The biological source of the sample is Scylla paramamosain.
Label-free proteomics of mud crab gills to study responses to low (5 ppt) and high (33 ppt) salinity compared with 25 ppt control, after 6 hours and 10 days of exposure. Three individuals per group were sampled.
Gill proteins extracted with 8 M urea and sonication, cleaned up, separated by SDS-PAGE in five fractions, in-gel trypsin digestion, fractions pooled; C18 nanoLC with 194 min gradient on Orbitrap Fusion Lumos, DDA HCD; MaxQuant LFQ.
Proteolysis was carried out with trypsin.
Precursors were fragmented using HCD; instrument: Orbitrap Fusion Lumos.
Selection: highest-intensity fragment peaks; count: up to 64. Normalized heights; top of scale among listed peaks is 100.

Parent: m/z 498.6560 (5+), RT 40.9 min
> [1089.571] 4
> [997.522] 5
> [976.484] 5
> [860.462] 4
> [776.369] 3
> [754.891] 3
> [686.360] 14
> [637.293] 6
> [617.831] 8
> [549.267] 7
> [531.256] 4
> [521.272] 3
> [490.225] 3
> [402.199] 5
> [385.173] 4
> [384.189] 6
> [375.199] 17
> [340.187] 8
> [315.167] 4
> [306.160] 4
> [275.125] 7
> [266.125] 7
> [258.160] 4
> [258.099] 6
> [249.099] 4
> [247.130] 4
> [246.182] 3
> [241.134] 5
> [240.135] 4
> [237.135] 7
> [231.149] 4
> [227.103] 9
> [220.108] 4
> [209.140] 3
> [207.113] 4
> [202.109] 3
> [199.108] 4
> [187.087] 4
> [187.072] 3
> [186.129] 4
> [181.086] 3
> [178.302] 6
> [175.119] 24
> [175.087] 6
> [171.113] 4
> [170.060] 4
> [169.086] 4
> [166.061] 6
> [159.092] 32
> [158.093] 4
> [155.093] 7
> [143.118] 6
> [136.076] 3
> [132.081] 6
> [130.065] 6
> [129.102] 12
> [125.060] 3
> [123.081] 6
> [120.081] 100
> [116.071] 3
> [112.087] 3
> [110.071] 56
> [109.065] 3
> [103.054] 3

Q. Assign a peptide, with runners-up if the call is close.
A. KGESFFWVHHQLTVRFDAER 99%

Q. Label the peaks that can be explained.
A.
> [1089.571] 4 y9-NH3
> [997.522] 5 unknown
> [976.484] 5 y8-NH3
> [860.462] 4 unknown
> [776.369] 3 y6-NH3
> [754.891] 3 y12 2+
> [686.360] 14 y11 2+
> [637.293] 6 y5
> [617.831] 8 y10 2+
> [549.267] 7 b5
> [531.256] 4 b5-H2O
> [521.272] 3 a5
> [490.225] 3 y4
> [402.199] 5 b4
> [385.173] 4 b4-NH3
> [384.189] 6 b4-H2O
> [375.199] 17 y3
> [340.187] 8 unknown
> [315.167] 4 b3
> [306.160] 4 unknown
> [275.125] 7 HH internal
> [266.125] 7 HQ internal
> [258.160] 4 unknown
> [258.099] 6 unknown
> [249.099] 4 unknown
> [247.130] 4 HH-CO internal
> [246.182] 3 unknown
> [241.134] 5 unknown
> [240.135] 4 unknown
> [237.135] 7 VH internal
> [231.149] 4 unknown
> [227.103] 9 unknown
> [220.108] 4 unknown
> [209.140] 3 VH-CO internal
> [207.113] 4 unknown
> [202.109] 3 unknown
> [199.108] 4 unknown
> [187.087] 4 unknown
> [187.072] 3 GE internal
> [186.129] 4 unknown
> [181.086] 3 unknown
> [178.302] 6 unknown
> [175.119] 24 y1
> [175.087] 6 unknown
> [171.113] 4 unknown
> [170.060] 4 unknown
> [169.086] 4 unknown
> [166.061] 6 unknown
> [159.092] 32 imm(W)
> [158.093] 4 y1-NH3
> [155.093] 7 unknown
> [143.118] 6 unknown
> [136.076] 3 unknown
> [132.081] 6 unknown
> [130.065] 6 unknown
> [129.102] 12 unknown
> [125.060] 3 unknown
> [123.081] 6 unknown
> [120.081] 100 imm(F)
> [116.071] 3 unknown
> [112.087] 3 imm(R-NH3)
> [110.071] 56 imm(H)
> [109.065] 3 unknown
> [103.054] 3 unknown

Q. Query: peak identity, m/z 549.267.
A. m/z: 549.267 | Ion: b5 | Description: the first 5 residues (KGESF), charge 1+

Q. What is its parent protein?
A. Tyrosinase copper-binding domain-containing protein (O3P69_015331, A0AAW0T4M2), residues 269 to 288 (shared; other genes: 6).